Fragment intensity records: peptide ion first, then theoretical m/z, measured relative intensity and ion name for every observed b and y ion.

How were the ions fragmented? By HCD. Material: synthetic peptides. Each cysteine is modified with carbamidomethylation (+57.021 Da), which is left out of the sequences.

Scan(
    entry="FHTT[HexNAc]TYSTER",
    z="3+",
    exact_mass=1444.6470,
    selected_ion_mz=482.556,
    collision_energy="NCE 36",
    data=[(175.119, 150, "y1"), (285.135, 999, "b2"), (304.162, 20, "y2"), (386.182, 70, "b3"), (405.209, 20, "y3"), (492.241, 70, "y4"), (530.743, 20, "y7++"), (655.305, 70, "y5"), (756.352, 90, "y6")]
)

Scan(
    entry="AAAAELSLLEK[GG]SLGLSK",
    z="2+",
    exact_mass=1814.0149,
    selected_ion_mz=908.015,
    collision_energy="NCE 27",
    data=[(143.081, 60, "b2"), (147.113, 70, "y1"), (214.119, 230, "b3"), (234.145, 280, "y2"), (285.156, 180, "b4"), (347.229, 90, "y3"), (404.250, 390, "y4"), (414.198, 380, "b5"), (517.334, 160, "y5"), (527.282, 320, "b6"), (604.366, 390, "y6"), (614.314, 190, "b7"), (644.877, 20, "y11++"), (701.419, 80, "y12++"), (727.398, 190, "b8"), (765.940, 140, "y13++"), (801.459, 180, "y14++"), (836.978, 220, "y15++"), (840.483, 190, "b9"), (846.504, 360, "y7"), (872.496, 50, "y16++"), (969.525, 110, "b10"), (975.547, 649, "y8"), (1088.631, 819, "y9"), (1201.715, 480, "y10"), (1211.663, 100, "b11"), (1288.747, 999, "y11"), (1298.695, 40, "b12"), (1401.831, 480, "y12"), (1411.779, 70, "b13"), (1468.801, 70, "b14"), (1530.874, 180, "y13"), (1581.885, 110, "b15"), (1601.911, 40, "y14"), (1668.917, 30, "b16")]
)

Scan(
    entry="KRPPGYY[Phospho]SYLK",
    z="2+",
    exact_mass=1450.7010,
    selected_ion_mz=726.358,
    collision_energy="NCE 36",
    data=[(147.113, 999, "y1"), (260.197, 470, "y2"), (285.203, 819, "b2"), (423.260, 40, "y3"), (471.715, 210, "b7++"), (515.231, 370, "b8++"), (536.330, 50, "b5"), (584.260, 140, "y9++"), (596.763, 220, "b9++"), (653.305, 70, "b10++"), (662.310, 60, "y10++"), (699.394, 150, "b6"), (753.322, 50, "y5"), (942.423, 60, "b7"), (973.407, 140, "y7"), (1029.455, 200, "b8"), (1070.459, 160, "y8"), (1167.512, 599, "y9"), (1192.519, 539, "b9"), (1305.603, 240, "b10")]
)

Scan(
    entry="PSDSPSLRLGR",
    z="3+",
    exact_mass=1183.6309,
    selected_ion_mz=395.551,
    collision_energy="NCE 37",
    data=[(175.119, 130, "y1"), (185.092, 120, "b2"), (232.140, 50, "y2"), (300.119, 20, "b3"), (307.708, 30, "y5++"), (345.224, 120, "y3"), (351.224, 20, "y6++"), (387.151, 20, "b4"), (399.751, 220, "y7++"), (443.267, 999, "y8++"), (500.780, 70, "y9++"), (544.296, 270, "y10++"), (701.442, 20, "y6"), (798.494, 30, "y7")]
)

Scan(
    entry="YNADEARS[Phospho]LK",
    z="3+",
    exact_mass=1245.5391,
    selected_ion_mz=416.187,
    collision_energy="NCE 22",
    data=[(147.113, 90, "y1"), (260.197, 80, "y2"), (278.114, 250, "b2"), (327.670, 140, "y5++"), (349.151, 20, "b3"), (392.192, 100, "y6++"), (449.705, 150, "y7++"), (464.178, 10, "b4"), (485.224, 999, "y8++"), (542.245, 949, "y9++"), (583.296, 10, "y4"), (654.333, 30, "y5"), (783.376, 20, "y6"), (898.403, 30, "y7")]
)

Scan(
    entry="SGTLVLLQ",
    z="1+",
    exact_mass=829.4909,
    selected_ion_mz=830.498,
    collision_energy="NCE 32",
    data=[(147.076, 616, "y1"), (246.108, 523, "b3"), (260.160, 430, "y2"), (359.193, 953, "b4"), (458.261, 999, "b5"), (571.345, 801, "b6"), (684.429, 197, "b7")]
)

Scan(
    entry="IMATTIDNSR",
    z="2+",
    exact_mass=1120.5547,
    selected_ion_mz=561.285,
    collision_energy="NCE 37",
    data=[(175.119, 300, "y1"), (245.132, 430, "b2"), (262.151, 60, "y2"), (316.169, 60, "b3"), (376.194, 470, "y3"), (491.221, 220, "y4"), (604.305, 220, "y5"), (705.353, 390, "y6"), (806.400, 460, "y7"), (860.418, 80, "b8"), (877.437, 999, "y8"), (1008.478, 290, "y9")]
)

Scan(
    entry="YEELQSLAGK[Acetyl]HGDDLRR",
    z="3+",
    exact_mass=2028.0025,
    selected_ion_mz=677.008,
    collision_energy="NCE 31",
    data=[(175.119, 130, "y1"), (222.656, 30, "y3++"), (293.113, 370, "b2"), (422.156, 220, "b3"), (444.304, 80, "y3"), (548.286, 120, "y9++"), (559.331, 30, "y4"), (583.805, 190, "y10++"), (640.347, 160, "y11++"), (683.863, 619, "y12++"), (747.892, 500, "y13++"), (804.434, 529, "y14++"), (868.956, 999, "y15++"), (933.477, 270, "y16++")]
)

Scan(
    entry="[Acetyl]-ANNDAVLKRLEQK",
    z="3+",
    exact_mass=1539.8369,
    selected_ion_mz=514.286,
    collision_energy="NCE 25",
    data=[(147.113, 50, "y1"), (228.098, 80, "b2"), (275.171, 40, "y2"), (337.203, 20, "y5++"), (342.141, 20, "b3"), (401.251, 20, "y6++"), (457.168, 40, "b4"), (457.793, 80, "y7++"), (507.327, 110, "y8++"), (512.780, 10, "b9++"), (517.298, 20, "y4"), (528.205, 30, "b5"), (542.846, 340, "y9++"), (600.359, 460, "y10++"), (627.273, 10, "b6"), (633.844, 30, "b11++"), (657.380, 699, "y11++"), (673.399, 20, "y5"), (697.873, 250, "b12++"), (714.402, 999, "y12++"), (801.494, 10, "y6"), (914.578, 20, "y7")]
)

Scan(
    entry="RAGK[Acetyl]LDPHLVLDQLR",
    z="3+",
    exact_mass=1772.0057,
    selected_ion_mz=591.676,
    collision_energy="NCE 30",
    data=[(175.119, 30, "y1"), (416.262, 60, "y3"), (459.251, 140, "b8++"), (497.296, 170, "y8++"), (515.793, 60, "b9++"), (531.289, 40, "y4"), (545.822, 759, "y9++"), (565.327, 30, "b10++"), (644.373, 120, "y5"), (679.383, 20, "b12++"), (683.383, 999, "b6"), (743.441, 230, "y6"), (780.436, 20, "b7"), (856.525, 270, "y7"), (917.495, 10, "b8"), (993.584, 20, "y8")]
)

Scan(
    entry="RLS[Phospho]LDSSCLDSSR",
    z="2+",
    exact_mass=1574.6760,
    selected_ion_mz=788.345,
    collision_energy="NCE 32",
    data=[(175.119, 260, "y1"), (262.151, 80, "y2"), (270.192, 230, "b2"), (349.183, 999, "y3"), (665.302, 120, "b5"), (737.325, 50, "y6"), (824.357, 80, "y7"), (911.389, 629, "y8"), (1026.416, 140, "y9"), (1139.500, 190, "y10"), (1227.508, 90, "b10")]
)

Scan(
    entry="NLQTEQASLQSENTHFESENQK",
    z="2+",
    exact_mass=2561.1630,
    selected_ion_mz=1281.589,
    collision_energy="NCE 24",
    data=[(389.214, 666, "y3"), (586.283, 333, "b5"), (605.289, 999, "y5"), (714.342, 266, "b6"), (734.332, 599, "y6"), (785.379, 932, "b7"), (872.411, 400, "b8"), (881.400, 733, "y7"), (985.495, 333, "b9"), (1018.459, 533, "y8"), (1053.472, 200, "y18++"), (1103.996, 599, "y19++"), (1113.553, 400, "b10"), (1119.506, 466, "y9"), (1168.025, 932, "y20++"), (1208.536, 400, "b21++"), (1233.549, 533, "y10"), (1362.592, 333, "y11"), (1443.671, 200, "b13"), (1449.624, 733, "y12"), (1577.683, 466, "y13"), (1681.778, 333, "b15"), (1690.767, 400, "y14"), (1777.799, 599, "y15"), (1848.836, 266, "y16"), (1957.889, 466, "b17"), (1976.894, 333, "y17")]
)

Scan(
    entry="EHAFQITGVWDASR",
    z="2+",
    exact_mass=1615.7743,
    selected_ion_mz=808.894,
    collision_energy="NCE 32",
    data=[(175.119, 140, "y1"), (262.151, 40, "y2"), (267.109, 999, "b2"), (333.188, 539, "y3"), (338.146, 809, "b3"), (448.215, 80, "y4"), (485.214, 140, "b4"), (613.273, 170, "b5"), (634.294, 150, "y5"), (726.357, 80, "b6"), (733.363, 40, "y6"), (744.373, 100, "y13++"), (790.384, 280, "y7"), (827.405, 20, "b7"), (884.426, 20, "b8"), (891.432, 639, "y8"), (983.495, 20, "b9"), (1004.516, 440, "y9"), (1132.575, 400, "y10"), (1279.643, 509, "y11"), (1284.601, 10, "b11"), (1350.680, 509, "y12")]
)

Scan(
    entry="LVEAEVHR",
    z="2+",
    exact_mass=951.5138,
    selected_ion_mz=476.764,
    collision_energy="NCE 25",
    data=[(175.119, 50, "y1"), (213.160, 380, "b2"), (306.167, 10, "y5++"), (312.178, 40, "y2"), (342.202, 70, "b3"), (370.688, 160, "y6++"), (411.246, 70, "y3"), (413.239, 20, "b4"), (420.222, 180, "y7++"), (540.289, 110, "y4"), (542.282, 20, "b5"), (611.326, 260, "y5"), (740.369, 999, "y6"), (778.409, 20, "b7"), (839.437, 80, "y7")]
)